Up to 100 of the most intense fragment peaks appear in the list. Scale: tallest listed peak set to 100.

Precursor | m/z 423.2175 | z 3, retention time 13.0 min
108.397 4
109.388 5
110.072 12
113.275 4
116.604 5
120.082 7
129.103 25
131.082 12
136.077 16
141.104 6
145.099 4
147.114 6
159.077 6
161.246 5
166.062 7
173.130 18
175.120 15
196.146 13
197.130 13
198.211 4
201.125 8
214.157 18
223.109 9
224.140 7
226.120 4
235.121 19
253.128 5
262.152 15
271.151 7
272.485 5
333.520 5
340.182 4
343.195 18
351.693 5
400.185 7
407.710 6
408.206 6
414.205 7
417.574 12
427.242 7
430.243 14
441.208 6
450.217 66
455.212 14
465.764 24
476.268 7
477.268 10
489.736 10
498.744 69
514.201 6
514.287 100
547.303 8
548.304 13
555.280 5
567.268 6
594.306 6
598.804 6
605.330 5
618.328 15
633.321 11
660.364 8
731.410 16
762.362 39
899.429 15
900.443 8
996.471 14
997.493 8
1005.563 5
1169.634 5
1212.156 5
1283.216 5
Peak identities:
  175.120 y1
  262.152 y2
  633.321 y5
  762.362 y6
  899.429 y7
  450.217 y7++
  996.471 y8
  498.744 y8++
  555.280 y9++
  598.804 y10++
  159.077 b2
  441.208 y7-H2O++
  489.736 y8-H2O++
  131.082 a2
  110.072 H immonium
Assignment: ASLPHEELESR
How sure: firm, 99%
Mods: none; Precursor mass error: +8.1 ppm; Backbone bonds with an ion: 8 of 10; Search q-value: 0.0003; Protein match: ABC transporter ATP-binding protein (C3Y92_12095, A0A4P6HLA4)

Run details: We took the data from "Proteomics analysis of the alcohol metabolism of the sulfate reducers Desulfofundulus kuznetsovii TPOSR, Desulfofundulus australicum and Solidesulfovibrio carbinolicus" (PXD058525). The sample: material: cells; genotype: wild type; treatment: electron donor: ethanol; dose: 20 mM; medium: sulfate basal medium with cobalt and vitamin B12; time: mid-exponential phase. The digest was prepared with trypsin. Mass spectrometer: Orbitrap Exploris 480. Fragmentation method: HCD.